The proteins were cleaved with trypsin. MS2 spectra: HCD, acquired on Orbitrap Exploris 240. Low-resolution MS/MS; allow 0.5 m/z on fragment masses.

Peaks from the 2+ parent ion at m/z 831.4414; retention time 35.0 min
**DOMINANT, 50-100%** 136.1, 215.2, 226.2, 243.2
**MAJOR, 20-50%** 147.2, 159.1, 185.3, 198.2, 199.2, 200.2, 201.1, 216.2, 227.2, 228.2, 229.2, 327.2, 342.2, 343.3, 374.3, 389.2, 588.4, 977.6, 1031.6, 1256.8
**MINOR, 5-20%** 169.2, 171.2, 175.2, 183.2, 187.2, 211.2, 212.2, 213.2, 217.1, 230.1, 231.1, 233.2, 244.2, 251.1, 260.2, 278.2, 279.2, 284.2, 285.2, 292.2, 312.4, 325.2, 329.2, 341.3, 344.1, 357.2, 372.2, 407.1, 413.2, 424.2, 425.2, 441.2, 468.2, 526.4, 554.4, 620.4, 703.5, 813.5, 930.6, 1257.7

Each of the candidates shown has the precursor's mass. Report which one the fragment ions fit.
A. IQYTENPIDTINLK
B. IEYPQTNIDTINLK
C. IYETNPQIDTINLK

Select B (IEYPQTNIDTINLK).

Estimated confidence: 0.99
What each peak is:
| m/z | ion |
|---|---|
| 243.2 | b2 |
| 136.1 | Imm-Y |
| 215.2 | a2 |
| 374.3 | y3 |
| 1031.6 | y9 |
| 147.2 | y1 |
| 588.4 | y5 |
| 1256.8 | y11 |
| 260.2 | y2 |
| 703.5 | y6 |
| 1257.7 | y11 M+1 |
| 930.6 | y8 |
| 357.2 | y3-NH3 |